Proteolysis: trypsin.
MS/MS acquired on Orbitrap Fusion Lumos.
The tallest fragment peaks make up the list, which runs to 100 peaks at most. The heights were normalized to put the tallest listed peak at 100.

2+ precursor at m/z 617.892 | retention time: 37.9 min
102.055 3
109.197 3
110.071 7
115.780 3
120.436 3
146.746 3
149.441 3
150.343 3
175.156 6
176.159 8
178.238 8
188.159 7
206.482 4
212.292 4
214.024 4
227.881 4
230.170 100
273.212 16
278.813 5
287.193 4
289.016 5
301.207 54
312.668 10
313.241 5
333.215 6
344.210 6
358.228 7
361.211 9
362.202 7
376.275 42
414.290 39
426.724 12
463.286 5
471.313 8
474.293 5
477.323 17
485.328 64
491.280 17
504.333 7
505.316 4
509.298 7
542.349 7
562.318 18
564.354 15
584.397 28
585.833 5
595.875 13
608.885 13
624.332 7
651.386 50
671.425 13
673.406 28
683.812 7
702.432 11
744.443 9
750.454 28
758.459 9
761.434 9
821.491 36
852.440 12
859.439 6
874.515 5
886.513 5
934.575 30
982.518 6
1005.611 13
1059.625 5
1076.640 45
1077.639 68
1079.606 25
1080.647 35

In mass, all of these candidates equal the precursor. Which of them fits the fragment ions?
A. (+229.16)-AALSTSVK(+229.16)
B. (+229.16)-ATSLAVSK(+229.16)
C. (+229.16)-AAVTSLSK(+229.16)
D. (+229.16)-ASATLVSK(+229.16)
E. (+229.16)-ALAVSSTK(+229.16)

Choice E ((+229.16)-ALAVSSTK(+229.16)). b and y ions matched to peaks: 6 for A, 4 for B, 4 for C, 4 for D and 13 for E.

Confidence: 0.99
What each peak is: [(376.275, "y1"), (477.323, "y2"), (564.354, "y3"), (651.386, "y4"), (750.454, "y5"), (821.491, "y6"), (934.575, "y7"), (301.207, "b1"), (414.290, "b2"), (485.328, "b3"), (584.397, "b4"), (671.425, "b5"), (758.459, "b6"), (273.212, "a1"), (608.885, "p-H2O++"), (230.170, "cleaved tag")]